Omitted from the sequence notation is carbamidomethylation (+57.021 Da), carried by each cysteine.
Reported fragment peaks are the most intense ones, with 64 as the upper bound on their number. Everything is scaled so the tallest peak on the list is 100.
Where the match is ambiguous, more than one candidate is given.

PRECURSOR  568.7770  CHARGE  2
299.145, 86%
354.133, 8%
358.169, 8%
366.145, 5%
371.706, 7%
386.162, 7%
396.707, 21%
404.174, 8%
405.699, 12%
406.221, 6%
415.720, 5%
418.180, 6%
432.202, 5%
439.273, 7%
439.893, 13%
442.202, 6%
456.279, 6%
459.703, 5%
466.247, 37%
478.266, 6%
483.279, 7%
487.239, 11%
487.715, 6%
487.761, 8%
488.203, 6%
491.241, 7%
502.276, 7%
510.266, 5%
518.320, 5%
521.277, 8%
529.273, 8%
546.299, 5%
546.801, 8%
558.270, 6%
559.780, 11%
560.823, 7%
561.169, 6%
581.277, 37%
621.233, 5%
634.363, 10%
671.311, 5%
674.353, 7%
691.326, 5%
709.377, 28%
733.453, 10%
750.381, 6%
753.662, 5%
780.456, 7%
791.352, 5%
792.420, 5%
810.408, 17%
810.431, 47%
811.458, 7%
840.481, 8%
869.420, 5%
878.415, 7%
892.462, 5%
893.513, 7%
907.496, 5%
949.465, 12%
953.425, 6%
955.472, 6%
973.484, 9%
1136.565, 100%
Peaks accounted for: 466.25: y4, 581.28: y5, 709.38: y6, 810.41: y7, 973.48: y8, 487.24: y8++, 671.31: b5, 792.42: y7-H2O, 396.71: y7-H2O++, 955.47: y8-H2O, 299.15: a2, 559.78: precursor-H2O++
ID: YYTKDFSGR
Confidence: 0.95
Close rivals: none
PTMs: none | Chemical formula: C52H73N13O16 | Monoisotopic mass: 1135.5298 Da | Mass error: +8.5 ppm | Matched intensity: 36% | Cleavages seen: 5 of 8 | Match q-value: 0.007 | Neutral mass: 1135.539 Da

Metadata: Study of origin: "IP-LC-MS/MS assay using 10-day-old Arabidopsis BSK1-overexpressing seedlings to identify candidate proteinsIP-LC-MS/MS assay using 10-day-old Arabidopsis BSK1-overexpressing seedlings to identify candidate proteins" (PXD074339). Taxonomy: Arabidopsis thaliana. Experimental condition: material: seedlings; time: 10 days; extract: anti-GFP immunoprecipitation. Digestion of the proteins employed trypsin. Acquisition details: instrument timsTOF Pro, fragmentation CID.